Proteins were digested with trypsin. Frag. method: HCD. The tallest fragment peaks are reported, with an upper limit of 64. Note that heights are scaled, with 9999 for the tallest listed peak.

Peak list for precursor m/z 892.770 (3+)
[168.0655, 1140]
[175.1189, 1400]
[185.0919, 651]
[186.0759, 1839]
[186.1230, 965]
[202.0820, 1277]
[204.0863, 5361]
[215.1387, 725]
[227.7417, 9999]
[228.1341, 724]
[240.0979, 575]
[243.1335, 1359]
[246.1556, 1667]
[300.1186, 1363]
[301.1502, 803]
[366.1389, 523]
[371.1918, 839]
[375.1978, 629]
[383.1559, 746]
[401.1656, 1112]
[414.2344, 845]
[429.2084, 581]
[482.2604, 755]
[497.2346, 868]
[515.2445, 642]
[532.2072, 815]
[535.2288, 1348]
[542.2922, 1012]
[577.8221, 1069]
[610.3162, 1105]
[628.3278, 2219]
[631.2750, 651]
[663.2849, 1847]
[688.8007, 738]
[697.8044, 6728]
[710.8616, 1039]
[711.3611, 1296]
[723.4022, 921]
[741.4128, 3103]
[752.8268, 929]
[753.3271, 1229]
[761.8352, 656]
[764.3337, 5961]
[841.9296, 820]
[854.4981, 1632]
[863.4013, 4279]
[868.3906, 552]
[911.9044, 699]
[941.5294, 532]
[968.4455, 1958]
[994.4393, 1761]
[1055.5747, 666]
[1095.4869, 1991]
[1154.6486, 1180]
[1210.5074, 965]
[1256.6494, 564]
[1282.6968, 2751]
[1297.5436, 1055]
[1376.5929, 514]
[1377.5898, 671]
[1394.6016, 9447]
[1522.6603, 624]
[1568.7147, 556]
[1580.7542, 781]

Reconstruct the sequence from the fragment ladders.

The 3+ precursor ion, m/z 892.770, has neutral mass 2675.288 Da.

y ladder, starting at 19.018 for water plus a proton, read from the C-terminus:
y1 175.1189: +156.1011 = R
y2 246.1556: +71.0367 = A
y3 375.1978: +129.0422 = E
y4 535.2288: +160.0310 = C(+57.02)
y5 663.2849: +128.0561 = Q
y6 764.3337: +101.0488 = T
y7 863.4013: +99.0676 = V
y8 994.4393: +131.0380 = M
y9 1095.4869: +101.0476 = T
y10 1210.5074: +115.0205 = D
y11 1297.5436: +87.0362 = S
y12 1394.6016: +97.0580 = P
y13 1522.6603: +128.0587 = Q
Remainder from the last y ion to MH+: 1153.64 = residues not identified by this step

b ladder as read from the N-terminus, with a proton (1.007) as the base:
b2 243.1335: +242.1262 = tentatively E + L/I, or K + N, order unknown
b3 371.1918: +128.0583 = Q
b5 515.2445: +144.0527 = tentatively G + S, order unknown
b6 628.3278: +113.0833 = L/I
b7 741.4128: +113.0850 = L/I
b8 854.4981: +113.0853 = L/I
b9 941.5294: +87.0313 = S
b10 1055.5747: +114.0453 = N
b11 1154.6486: +99.0739 = V
b12 1282.6968: +128.0482 = Q

So far the sequence reads <gap 242.1262>Q<gap 144.0527>LLLSNVQPSDTMVTQC(+57.02)EAR, with masses in place of the unread parts. L stands for leucine or isoleucine, which have the same mass.

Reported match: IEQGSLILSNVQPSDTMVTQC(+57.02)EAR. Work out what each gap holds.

Gap 242.1262 -> IE (242.127)
Gap 144.0527 -> GS (144.053)
Its calculated mass is 2675.289 Da, and the precursor gives 2675.288.

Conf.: 99%
Annotated peaks: y1 = 175.1189, int. PS = 185.0919, int. SN = 202.0820, a2 = 215.1387, int. VQ = 228.1341, b2 = 243.1335, y2 = 246.1556, int. PSD = 300.1186, int. SNV = 301.1502, b3 = 371.1918, y3 = 375.1978, int. PSDT = 401.1656, int. LSNV = 414.2344, int. SNVQ = 429.2084, b5-18 = 497.2346, b5 = 515.2445, int. PSDTM = 532.2072, y4 = 535.2288, b6-18 = 610.3162, b6 = 628.3278, int. PSDTMV = 631.2750, y5 = 663.2849, y12-18^2 = 688.8007, y12^2 = 697.8044, b7-18 = 723.4022, b7 = 741.4128, y13-18^2 = 752.8268, y13-17^2 = 753.3271, y13^2 = 761.8352, y6 = 764.3337, b8 = 854.4981, y7 = 863.4013, y15^2 = 868.3906, y16^2 = 911.9044, b9 = 941.5294, y17^2 = 968.4455, y8 = 994.4393, b10 = 1055.5747, y9 = 1095.4869, b11 = 1154.6486, y10 = 1210.5074, b12 = 1282.6968, y11 = 1297.5436, y12-18 = 1376.5929, y12-18 M+1 = 1377.5898, y12 = 1394.6016, y13 = 1522.6603